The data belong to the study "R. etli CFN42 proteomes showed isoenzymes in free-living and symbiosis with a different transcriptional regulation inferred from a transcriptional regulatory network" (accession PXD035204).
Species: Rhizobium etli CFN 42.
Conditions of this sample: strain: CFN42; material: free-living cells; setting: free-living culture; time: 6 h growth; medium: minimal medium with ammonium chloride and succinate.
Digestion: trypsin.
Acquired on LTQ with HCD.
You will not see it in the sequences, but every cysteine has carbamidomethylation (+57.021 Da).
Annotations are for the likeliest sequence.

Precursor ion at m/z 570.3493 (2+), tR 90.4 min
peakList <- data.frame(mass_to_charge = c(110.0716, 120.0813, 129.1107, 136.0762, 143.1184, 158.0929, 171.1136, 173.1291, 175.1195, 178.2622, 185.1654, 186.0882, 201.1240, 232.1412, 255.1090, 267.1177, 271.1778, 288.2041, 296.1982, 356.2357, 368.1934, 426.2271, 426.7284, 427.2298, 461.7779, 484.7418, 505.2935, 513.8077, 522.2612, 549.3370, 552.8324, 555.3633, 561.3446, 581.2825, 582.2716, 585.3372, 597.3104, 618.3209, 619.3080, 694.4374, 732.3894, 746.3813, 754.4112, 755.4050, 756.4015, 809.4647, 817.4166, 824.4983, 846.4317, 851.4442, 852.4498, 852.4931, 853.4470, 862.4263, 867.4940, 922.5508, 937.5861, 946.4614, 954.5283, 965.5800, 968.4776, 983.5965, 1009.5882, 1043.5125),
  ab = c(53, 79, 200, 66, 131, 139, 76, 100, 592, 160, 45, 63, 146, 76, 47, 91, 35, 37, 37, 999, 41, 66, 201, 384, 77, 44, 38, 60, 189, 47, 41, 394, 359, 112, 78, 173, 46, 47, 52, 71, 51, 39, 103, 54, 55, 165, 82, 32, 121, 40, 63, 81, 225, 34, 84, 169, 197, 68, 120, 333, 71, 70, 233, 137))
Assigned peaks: internal GL-CO (143.1184) | y1-NH3 (158.0929) | internal GL (171.1136) | a2 (173.1291) | y1 (175.1195) | b2 (201.1240) | y2-NH3 (271.1778) | y2 (288.2041) | b3-H2O (296.1982) | y6²⁺ (356.2357) | y8-NH3²⁺ (461.7779) | y9-NH3²⁺ (505.2935) | y9²⁺ (513.8077) | y5 (555.3633) | precursor-H2O²⁺ (561.3446) | b5 (585.3372) | y6-NH3 (694.4374) | y7-NH3 (809.4647) | a8 (824.4983) | b8 (852.4931) | y8-NH3 (922.5508) | a9 (937.5861) | b9 (965.5800) | y9-NH3 (1009.5882)
Possible peptides: {"LSLDRPGLLR": 0.99}
Elemental formula: C50H90N16O14 | Monoisotopic mass: 1138.6822 Da | Error: +1.6 ppm | Intensity explained: 56% | Protein match: phosphoenolpyruvate--protein phosphotransferase (ptsP, Q2K3T0)